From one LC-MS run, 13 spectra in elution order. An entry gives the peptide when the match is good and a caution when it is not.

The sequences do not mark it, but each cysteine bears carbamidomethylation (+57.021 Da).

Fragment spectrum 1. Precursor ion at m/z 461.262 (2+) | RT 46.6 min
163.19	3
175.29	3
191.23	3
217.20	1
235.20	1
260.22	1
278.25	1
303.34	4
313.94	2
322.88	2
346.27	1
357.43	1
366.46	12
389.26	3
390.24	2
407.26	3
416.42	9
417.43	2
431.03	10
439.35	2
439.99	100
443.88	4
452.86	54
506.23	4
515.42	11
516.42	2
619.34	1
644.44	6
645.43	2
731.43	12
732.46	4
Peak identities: 175.29 = y1 | 303.34 = y2 | 416.42 = y3 | 515.42 = y4 | 644.44 = y5 | 322.88 = y5^2 | 731.43 = y6 | 366.46 = y6^2 | 191.23 = b1 | 407.26 = b3 | 506.23 = b4 | 313.94 = y5-H2O^2 | 389.26 = b3-H2O | 163.19 = a1 | 417.43 = y3+i | 516.42 = y4+i | 645.43 = y5+i | 732.46 = y6+i
First choice: [Carbamyl]-FSEVLKR 90%
Monoisotopic mass: 920.5080 Da; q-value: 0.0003; Species: Mus musculus

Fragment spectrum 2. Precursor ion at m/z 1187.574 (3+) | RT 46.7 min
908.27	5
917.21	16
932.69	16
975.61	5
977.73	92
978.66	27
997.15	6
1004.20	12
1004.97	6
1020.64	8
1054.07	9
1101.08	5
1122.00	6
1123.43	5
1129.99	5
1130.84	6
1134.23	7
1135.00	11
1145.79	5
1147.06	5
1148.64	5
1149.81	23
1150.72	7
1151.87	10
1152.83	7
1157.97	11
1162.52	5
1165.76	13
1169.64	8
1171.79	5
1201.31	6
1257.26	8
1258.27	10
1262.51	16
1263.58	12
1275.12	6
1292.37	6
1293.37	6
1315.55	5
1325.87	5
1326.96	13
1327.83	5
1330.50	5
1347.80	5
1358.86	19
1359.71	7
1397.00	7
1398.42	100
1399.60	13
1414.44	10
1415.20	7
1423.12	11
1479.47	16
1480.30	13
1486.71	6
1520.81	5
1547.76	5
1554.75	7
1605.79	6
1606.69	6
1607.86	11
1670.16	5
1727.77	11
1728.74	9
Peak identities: 975.61 = y9 | 1262.51 = y12 | 1607.86 = y15 | 917.21 = y17^2 | 1122.00 = y20^2 | 1201.31 = y22^2 | 1358.86 = y25^2 | 1423.12 = y26^2 | 1479.47 = y27^2 | 1727.77 = b16 | 1149.81 = b21^2 | 1263.58 = y12+i | 1728.74 = b16+i
First choice: ATSDEVLQSDLSAHCIPKETDGTEGTVEIETVK at M+1 85% or none of these 15%
Monoisotopic mass: 3558.6883 Da; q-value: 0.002; Species: Mus musculus

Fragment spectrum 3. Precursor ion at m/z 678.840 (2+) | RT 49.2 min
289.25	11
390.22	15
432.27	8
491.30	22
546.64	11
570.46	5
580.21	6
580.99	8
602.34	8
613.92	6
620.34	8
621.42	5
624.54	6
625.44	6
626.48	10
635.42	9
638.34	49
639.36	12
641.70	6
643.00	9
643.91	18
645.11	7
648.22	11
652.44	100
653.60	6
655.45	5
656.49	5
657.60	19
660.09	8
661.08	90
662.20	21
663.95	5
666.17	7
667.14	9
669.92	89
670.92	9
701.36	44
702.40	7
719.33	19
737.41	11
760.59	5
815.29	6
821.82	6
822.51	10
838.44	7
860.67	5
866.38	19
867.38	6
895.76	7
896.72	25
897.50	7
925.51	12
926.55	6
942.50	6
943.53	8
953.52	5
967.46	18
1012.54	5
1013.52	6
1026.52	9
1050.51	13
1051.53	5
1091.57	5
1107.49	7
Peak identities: 289.25 = y3 | 390.22 = y4 | 491.30 = y5 | 638.34 = y6 | 737.41 = y7 | 925.51 = y9 | 1026.52 = y10 | 570.46 = y11^2 | 613.92 = y12^2 | 432.27 = b4 | 620.34 = b6 | 719.33 = b7 | 866.38 = b8 | 967.46 = b9 | 602.34 = b6-H2O | 701.36 = b7-H2O | 1050.51 = b10-H2O | 1107.49 = b11-H2O | 669.92 = precursor-H2O^2 | 639.36 = y6+i | 702.40 = b7-H2O+i | 867.38 = b8+i | 926.55 = y9+i | 1051.53 = b10-H2O+i
First choice: [Carbamyl]-SSLTSTVFTTGGR 85% or none of these 15%
Monoisotopic mass: 1355.6681 Da; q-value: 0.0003; Species: Mus musculus

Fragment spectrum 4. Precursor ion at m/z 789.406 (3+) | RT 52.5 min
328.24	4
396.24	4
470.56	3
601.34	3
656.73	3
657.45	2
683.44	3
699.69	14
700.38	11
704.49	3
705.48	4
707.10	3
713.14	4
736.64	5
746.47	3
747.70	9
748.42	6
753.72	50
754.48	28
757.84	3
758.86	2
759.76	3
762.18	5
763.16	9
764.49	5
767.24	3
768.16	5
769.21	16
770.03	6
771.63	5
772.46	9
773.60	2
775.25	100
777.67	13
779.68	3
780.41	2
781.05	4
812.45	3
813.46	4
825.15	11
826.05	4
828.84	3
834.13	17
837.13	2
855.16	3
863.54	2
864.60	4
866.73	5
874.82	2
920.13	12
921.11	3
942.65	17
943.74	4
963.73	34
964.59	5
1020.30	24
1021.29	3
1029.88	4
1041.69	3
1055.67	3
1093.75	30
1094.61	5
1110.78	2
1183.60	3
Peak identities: 601.34 = y5 | 813.46 = y7 | 942.65 = y8 | 1055.67 = y9 | 920.13 = y16^2 | 963.73 = y17^2 | 1020.30 = y18^2 | 1093.75 = y19^2 | 328.24 = b2 | 777.67 = b13^2 | 1110.78 = b19^2 | 700.38 = y6 or b6 | 825.15 = b14-H2O^2 or y14-H2O^2 | 834.13 = y14^2 or b14^2 | 943.74 = y8+i
First choice: [Carbamyl]-HFISGDEPKEKLELVSYFGK 85% or none of these 15%
Monoisotopic mass: 2365.1954 Da; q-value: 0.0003; Species: Mus musculus

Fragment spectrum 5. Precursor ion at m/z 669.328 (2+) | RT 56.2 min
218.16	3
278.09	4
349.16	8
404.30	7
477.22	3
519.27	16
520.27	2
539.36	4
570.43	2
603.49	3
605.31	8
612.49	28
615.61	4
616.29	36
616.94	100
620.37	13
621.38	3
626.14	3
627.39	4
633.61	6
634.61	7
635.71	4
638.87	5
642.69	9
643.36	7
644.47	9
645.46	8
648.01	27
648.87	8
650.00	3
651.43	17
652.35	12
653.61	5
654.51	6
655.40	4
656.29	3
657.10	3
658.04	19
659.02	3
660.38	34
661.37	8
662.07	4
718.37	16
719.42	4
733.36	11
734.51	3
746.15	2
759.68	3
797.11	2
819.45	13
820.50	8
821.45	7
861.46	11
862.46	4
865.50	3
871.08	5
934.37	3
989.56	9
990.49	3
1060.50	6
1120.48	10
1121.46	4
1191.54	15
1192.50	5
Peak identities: 218.16 = y2 | 404.30 = y3 | 519.27 = y4 | 620.37 = y5 | 733.36 = y6 | 861.46 = y7 | 989.56 = y8 | 1060.50 = y9 | 612.49 = y10^2 | 278.09 = b2 | 349.16 = b3 | 477.22 = b4 | 605.31 = b5 | 718.37 = b6 | 819.45 = b7 | 934.37 = b8 | 1120.48 = b9 | 1191.54 = b10 | 660.38 = precursor-H2O^2 | 520.27 = y4+i | 621.38 = y5+i | 719.42 = b6+i | 734.51 = y6+i | 820.50 = b7+i | 862.46 = y7+i | 990.49 = y8+i | 1121.46 = b9+i | 1192.50 = b10+i
First choice: [Carbamyl]-AYAQQLTDWAK 90%
Monoisotopic mass: 1336.6412 Da; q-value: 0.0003; Species: Mus musculus

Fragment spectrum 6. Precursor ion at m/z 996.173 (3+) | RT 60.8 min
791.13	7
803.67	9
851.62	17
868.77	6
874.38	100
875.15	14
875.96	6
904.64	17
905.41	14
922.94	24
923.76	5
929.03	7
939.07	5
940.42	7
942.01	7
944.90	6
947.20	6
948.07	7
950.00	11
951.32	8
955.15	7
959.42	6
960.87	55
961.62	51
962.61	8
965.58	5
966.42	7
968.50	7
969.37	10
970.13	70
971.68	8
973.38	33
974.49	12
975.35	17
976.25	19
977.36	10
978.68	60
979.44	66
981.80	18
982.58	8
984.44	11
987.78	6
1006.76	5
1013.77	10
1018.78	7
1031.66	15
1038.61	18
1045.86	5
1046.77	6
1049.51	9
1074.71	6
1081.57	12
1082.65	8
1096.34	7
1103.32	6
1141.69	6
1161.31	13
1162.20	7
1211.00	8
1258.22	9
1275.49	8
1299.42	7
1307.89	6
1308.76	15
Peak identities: nothing assigned
First choice: unassigned

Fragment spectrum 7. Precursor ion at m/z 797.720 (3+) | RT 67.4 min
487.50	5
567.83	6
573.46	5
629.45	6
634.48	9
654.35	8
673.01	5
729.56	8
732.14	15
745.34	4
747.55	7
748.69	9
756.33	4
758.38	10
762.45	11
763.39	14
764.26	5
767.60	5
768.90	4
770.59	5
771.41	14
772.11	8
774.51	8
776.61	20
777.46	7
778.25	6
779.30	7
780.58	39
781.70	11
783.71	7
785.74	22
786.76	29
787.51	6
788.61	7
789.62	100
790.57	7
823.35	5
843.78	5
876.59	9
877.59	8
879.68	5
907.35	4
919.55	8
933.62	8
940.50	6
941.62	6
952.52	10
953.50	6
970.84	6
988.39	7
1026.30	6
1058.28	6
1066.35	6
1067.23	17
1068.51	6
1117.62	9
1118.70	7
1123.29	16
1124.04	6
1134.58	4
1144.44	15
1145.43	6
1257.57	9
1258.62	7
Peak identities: nothing assigned
First choice: unassigned

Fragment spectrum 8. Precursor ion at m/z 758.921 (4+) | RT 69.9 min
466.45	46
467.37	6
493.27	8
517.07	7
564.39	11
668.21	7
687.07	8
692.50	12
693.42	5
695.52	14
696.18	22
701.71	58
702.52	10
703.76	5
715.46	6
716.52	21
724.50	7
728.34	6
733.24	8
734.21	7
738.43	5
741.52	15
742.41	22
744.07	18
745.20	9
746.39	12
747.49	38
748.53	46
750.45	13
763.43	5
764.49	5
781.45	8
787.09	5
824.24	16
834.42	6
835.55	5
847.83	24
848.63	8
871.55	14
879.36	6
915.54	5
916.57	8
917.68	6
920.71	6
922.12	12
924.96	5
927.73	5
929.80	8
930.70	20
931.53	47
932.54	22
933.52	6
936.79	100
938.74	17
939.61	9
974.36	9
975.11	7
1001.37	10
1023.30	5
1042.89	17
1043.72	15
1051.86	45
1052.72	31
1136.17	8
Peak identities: nothing assigned
First choice: no confident match

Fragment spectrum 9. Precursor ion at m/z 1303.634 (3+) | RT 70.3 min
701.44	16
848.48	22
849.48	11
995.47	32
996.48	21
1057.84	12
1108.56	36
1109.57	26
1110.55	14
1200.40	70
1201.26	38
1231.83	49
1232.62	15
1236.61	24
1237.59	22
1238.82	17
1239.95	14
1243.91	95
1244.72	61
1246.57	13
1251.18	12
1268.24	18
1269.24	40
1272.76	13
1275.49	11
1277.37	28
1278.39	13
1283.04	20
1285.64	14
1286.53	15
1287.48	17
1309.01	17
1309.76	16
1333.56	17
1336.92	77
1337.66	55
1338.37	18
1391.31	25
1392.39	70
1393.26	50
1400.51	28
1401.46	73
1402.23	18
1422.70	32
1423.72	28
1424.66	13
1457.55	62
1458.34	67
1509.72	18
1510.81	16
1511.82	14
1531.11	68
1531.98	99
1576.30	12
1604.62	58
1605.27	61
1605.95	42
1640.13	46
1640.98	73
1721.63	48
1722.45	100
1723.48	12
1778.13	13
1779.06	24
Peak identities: 1200.40 = y21^2 | 1243.91 = y22^2 | 1336.92 = y23^2 | 1400.51 = y24^2 | 1457.55 = y25^2 | 1531.11 = y26^2 | 1604.62 = y27^2 | 1640.13 = y28^2 | 1721.63 = y29^2 | 1778.13 = y30^2 | 701.44 = b6 | 848.48 = b7 | 995.47 = b8 | 1108.56 = b9 | 1236.61 = b10 | 1422.70 = b11 | 1509.72 = b12 | 849.48 = b7+i | 996.48 = b8+i | 1109.57 = b9+i | 1237.59 = b10+i | 1423.72 = b11+i
First choice: TDHLYAFFIQWSPEIYAEDSGEYTREPGFIVVK at M+1 35% or TDHLYAFFIQ[Deamidated]WSPEIYAEDSGEYTREPGFIVVK 5% or none of these 60%
The 1 Da shift has two readings: isotope or deamidation.

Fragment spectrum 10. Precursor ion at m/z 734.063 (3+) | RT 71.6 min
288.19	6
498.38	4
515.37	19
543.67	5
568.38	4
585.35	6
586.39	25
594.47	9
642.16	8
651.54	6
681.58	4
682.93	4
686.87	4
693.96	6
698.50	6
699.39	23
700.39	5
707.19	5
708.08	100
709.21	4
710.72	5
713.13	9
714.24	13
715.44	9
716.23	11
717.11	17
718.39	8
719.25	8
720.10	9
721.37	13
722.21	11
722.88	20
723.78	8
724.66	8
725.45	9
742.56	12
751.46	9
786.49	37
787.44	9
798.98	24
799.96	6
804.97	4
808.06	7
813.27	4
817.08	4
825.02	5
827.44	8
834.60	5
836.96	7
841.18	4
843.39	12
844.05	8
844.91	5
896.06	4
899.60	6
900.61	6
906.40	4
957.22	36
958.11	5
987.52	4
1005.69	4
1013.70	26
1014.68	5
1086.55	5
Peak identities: 288.19 = y2 | 515.37 = y4 | 586.39 = y5 | 699.39 = y6 | 786.49 = y7 | 899.60 = y8 | 585.35 = b5 | 698.50 = b6 | 827.44 = b7 | 987.52 = b8 | 1086.55 = b9 | 594.47 = b10^2 | 651.54 = b11^2 | 708.08 = b12^2 | 751.46 = b13^2 | 808.06 = b14^2 | 843.39 = b15^2 | 900.61 = b16^2 | 957.22 = b17^2 | 742.56 = b13-H2O^2 | 798.98 = b14-H2O^2 | 1013.70 = y9 or b18^2 | 700.39 = y6+i | 787.44 = y7+i
First choice: [Carbamyl]-GIKNELECVTNISLANIIR 70% or none of these 30%

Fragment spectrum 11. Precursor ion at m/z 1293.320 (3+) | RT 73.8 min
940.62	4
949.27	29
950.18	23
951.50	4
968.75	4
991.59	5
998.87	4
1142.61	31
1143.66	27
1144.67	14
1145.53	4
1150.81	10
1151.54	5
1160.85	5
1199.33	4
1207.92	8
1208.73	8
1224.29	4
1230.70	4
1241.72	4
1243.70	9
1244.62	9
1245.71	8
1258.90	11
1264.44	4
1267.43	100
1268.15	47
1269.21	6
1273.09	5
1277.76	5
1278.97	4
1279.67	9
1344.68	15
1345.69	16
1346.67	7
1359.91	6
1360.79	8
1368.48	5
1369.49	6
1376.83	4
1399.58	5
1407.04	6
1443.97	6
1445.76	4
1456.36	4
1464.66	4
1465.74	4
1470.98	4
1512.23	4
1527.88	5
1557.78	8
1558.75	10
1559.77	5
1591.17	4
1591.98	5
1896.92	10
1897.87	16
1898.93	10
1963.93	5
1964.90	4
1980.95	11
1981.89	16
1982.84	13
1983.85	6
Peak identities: 1142.61 = y10 | 1243.70 = y11 | 1344.68 = y12 | 1557.78 = y14 | 1896.92 = y17 | 949.27 = y17^2 | 1512.23 = y26^2 | 1230.70 = b10 | 1981.89 = b16 | 991.59 = b16^2 | 1267.43 = b21^2 | 951.50 = b8-NH3 | 1963.93 = b16-H2O | 1258.90 = b21-H2O^2 or b21-NH3^2 | 1143.66 = y10+i | 1345.69 = y12+i | 1558.75 = y14+i | 1982.84 = b16+i
First choice: ELKQENIIN[Deamidated]FFEDNFVPEINVTTPSQNEVLEVK 35% or ELKQENIINFFEDN[Deamidated]FVPEINVTTPSQNEVLEVK 25% or ELKQEN[Deamidated]IINFFEDNFVPEINVTTPSQNEVLEVK 15% or ELKQ[Deamidated]ENIINFFEDNFVPEINVTTPSQNEVLEVK 10% or none of these 15%
These differ only in where the modification sits.

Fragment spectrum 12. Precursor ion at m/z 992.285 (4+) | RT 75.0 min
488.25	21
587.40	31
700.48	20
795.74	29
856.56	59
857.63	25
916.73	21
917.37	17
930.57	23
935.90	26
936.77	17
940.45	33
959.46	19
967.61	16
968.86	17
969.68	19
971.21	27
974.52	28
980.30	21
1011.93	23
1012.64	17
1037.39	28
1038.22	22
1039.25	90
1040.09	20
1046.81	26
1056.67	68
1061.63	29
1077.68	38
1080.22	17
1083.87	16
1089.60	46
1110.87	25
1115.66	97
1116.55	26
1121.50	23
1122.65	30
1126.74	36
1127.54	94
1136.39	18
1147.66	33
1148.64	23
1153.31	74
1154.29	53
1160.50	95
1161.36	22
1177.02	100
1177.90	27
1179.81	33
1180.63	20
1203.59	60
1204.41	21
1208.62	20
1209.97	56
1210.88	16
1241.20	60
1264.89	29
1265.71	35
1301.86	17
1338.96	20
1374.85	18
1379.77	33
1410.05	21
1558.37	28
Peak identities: 488.25 = y4 | 587.40 = y5 | 700.48 = y6 | 856.56 = y8 | 1147.66 = y10 | 1301.86 = y25^2 | 1374.85 = b25^2 | 1056.67 = b29^3 | 1089.60 = b30^3 | 1127.54 = b31^3 | 1160.50 = b32^3 | 1203.59 = b33^3 | 1241.20 = b34^3 | 967.61 = y9-NH3 | 1179.81 = y33^3 or y22^2 | 857.63 = y8+i | 1148.64 = y10+i
First choice: SRWPQELLQLLGSVSPN[Deamidated]SVKPEMVAAYQGVLVELAR 30% or SRWPQ[Deamidated]ELLQLLGSVSPNSVKPEMVAAYQGVLVELAR 20% or SRWPQELLQ[Deamidated]LLGSVSPNSVKPEMVAAYQGVLVELAR 15% or SRWPQELLQLLGSVSPNSVKPEMVAAYQ[Deamidated]GVLVELAR 10% or none of these 25%
These differ only in where the modification sits.

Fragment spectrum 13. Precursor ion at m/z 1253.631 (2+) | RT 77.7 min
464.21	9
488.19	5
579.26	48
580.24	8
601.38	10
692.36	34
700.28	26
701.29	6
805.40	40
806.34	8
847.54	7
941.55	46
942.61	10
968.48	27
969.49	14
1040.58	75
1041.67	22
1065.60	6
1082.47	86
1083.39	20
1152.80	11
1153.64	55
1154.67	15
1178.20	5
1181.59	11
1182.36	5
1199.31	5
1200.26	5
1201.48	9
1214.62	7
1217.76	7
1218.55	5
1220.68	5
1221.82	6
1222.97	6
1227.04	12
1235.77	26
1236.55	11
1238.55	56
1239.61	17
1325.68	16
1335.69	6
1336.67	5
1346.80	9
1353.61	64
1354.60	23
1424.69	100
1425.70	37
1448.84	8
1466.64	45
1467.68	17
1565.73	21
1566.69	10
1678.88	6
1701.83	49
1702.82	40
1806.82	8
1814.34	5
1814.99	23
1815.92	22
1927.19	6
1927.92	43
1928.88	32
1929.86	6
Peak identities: 464.21 = y3 | 579.26 = y4 | 692.36 = y5 | 805.40 = y6 | 968.48 = y7 | 1082.47 = y8 | 1181.59 = y9 | 1238.55 = y10 | 1353.61 = y11 | 1466.64 = y12 | 1565.73 = y13 | 1678.88 = y14 | 1806.82 = y15 | 488.19 = b4 | 601.38 = b5 | 700.28 = b6 | 941.55 = b8 | 1040.58 = b9 | 1153.64 = b10 | 1325.68 = b12 | 1424.69 = b13 | 1701.83 = b15 | 1814.99 = b16 | 1927.92 = b17 | 1220.68 = y10-H2O | 1335.69 = y11-H2O | 580.24 = y4+i | 701.29 = b6+i | 806.34 = y6+i | 942.61 = b8+i | 969.49 = y7+i | 1041.67 = b9+i | 1083.39 = y8+i | 1154.67 = b10+i | 1239.61 = y10+i | 1354.60 = y11+i | 1425.70 = b13+i | 1467.68 = y12+i | 1566.69 = y13+i | 1702.82 = b15+i | 1815.92 = b16+i | 1928.88 = b17+i
First choice: [Carbamyl]-SEVELVQLVIDGVNYLIDCER 90%
Monoisotopic mass: 2505.2421 Da; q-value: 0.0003; Species: Mus musculus

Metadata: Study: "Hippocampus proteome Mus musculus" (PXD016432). Biological source: Mus musculus. Hippocampus total protein extracted, in-solution digested with trypsin/LysC; nanoLC C18 gradient 3–40% acetonitrile over 50 min, Orbitrap Fusion, data-dependent top-40 CID/HCD; MaxQuant label-free quantification. Proteolysis: trypsin. Fragmentation by CID; spectra measured on Orbitrap Fusion ETD. Fragment tolerance: 0.5 m/z.